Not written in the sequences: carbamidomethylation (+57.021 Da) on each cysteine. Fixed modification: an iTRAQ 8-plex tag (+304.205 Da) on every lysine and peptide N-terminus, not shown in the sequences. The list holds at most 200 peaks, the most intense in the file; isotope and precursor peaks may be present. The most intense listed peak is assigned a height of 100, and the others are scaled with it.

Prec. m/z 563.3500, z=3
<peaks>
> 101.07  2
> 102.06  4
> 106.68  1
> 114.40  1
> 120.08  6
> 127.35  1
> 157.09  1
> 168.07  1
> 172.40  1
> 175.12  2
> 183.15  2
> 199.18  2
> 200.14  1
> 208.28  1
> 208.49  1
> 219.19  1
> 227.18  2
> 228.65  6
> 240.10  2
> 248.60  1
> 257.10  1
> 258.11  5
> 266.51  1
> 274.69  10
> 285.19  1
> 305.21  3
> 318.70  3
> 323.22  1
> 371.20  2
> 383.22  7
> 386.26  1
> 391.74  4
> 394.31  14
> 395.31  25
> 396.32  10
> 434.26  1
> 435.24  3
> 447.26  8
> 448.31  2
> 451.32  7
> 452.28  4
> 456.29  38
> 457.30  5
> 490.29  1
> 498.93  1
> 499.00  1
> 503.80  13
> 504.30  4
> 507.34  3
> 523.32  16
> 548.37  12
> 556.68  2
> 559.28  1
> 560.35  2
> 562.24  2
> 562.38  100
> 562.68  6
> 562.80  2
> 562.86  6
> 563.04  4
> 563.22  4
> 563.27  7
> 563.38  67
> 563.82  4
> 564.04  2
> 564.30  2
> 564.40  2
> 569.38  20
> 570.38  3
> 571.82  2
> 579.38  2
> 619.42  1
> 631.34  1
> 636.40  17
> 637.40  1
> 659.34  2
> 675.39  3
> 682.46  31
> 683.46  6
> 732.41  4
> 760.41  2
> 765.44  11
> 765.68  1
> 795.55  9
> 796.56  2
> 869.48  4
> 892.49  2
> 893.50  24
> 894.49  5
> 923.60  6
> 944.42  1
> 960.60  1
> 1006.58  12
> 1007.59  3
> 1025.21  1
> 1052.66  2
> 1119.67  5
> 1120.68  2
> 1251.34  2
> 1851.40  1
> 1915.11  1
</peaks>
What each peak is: 175.12 = y1, 456.29 = y4, 228.65 = y4^2, 569.38 = y5, 285.19 = y5^2, 682.46 = y6, 795.55 = y7, 923.60 = y8, 1052.66 = y9, 452.28 = b1, 523.32 = b2, 636.40 = b3, 765.44 = b4, 893.50 = b5, 1006.58 = b6, 1119.67 = b7, 199.18 = internal-LL-CO, 227.18 = internal-LL, 240.10 = internal-EQ-H2O, 258.11 = internal-EQ, 101.07 = immonium Q, 102.06 = immonium E, 457.30 = y4 iso1, 570.38 = y5 iso1, 637.40 = b3 iso1, 683.46 = y6 iso1, 894.49 = b5 iso1, 1007.59 = b6 iso1, 1120.68 = b7 iso1
Candidate: FAIEQLLLPIAR, secure
Intensity explained: 38% | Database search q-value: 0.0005 | Source protein: Cohesin (PHATRDRAFT_54417, B7FXV7) | Taxon: Phaeodactylum tricornutum | Precursor neutral mass: 1687.028 Da | Order not fixed by the main ion series: P9-A11

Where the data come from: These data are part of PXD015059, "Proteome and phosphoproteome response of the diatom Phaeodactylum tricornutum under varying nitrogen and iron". The sample derives from Phaeodactylum tricornutum. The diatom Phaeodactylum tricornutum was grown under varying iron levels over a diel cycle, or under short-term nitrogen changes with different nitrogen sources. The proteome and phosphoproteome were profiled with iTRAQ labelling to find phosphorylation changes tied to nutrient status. Conditions of this sample: material: cells. Digestion was done with trypsin. Mass spectrometer: LTQ Orbitrap Velos.